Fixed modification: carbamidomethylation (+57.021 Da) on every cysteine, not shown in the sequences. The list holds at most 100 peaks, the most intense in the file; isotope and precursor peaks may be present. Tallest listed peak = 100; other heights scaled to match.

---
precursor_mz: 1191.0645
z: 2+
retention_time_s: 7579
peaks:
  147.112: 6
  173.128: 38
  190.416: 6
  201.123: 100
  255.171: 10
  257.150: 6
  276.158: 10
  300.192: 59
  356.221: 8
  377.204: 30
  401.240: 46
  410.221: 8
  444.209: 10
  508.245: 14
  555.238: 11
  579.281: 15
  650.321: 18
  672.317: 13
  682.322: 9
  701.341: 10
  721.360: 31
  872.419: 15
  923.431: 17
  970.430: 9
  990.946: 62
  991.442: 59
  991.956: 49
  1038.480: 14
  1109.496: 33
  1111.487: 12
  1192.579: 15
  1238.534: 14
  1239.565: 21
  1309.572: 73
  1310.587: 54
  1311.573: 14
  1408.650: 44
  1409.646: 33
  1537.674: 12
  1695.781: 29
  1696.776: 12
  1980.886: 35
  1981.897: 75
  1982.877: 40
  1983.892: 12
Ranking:
  SLVTPSTGTEVAEADAMAAAMTEK | 99%
Molecular formula: C98H165N25O39S2; Precursor error: +0.3 ppm; Bonds covered: 17 of 23; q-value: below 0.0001; From protein: Secreted protein (Bd3572, Q6MHH2); Residues: 149-172; Organism: Bdellovibrio bacteriovorus; Precursor neutral mass: 2380.114 Da
Peak assignments: y1+ (147.112); a2+ (173.128); b2+ (201.123); y2+ (276.158); b3+ (300.192); y3+ (377.204); b4+ (401.240); internal PSTGT (444.209); y4+ (508.245); y5+ (579.281); y6+ (650.321); y7+ (721.360); y9+ (923.431); y20++ (990.946); y20++ iso1 (991.442); y11+ (1109.496); y12+ (1238.534); y13+ (1309.572); y13+ iso1 (1310.587); y14+ (1408.650); y14+ iso1 (1409.646); y15+ (1537.674); y17+ (1695.781); y17+ iso1 (1696.776); y20+ (1980.886); y20+ iso1 (1981.897)

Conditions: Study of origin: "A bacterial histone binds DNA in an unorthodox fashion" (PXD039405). Sample conditions: organism: Bdellovibrio bacteriovorus; material: cells; extract: whole cell extract; method: Q Exactive, HCD, 120 min gradient. Proteolysis was carried out with trypsin. The peptide ions were fragmented by HCD.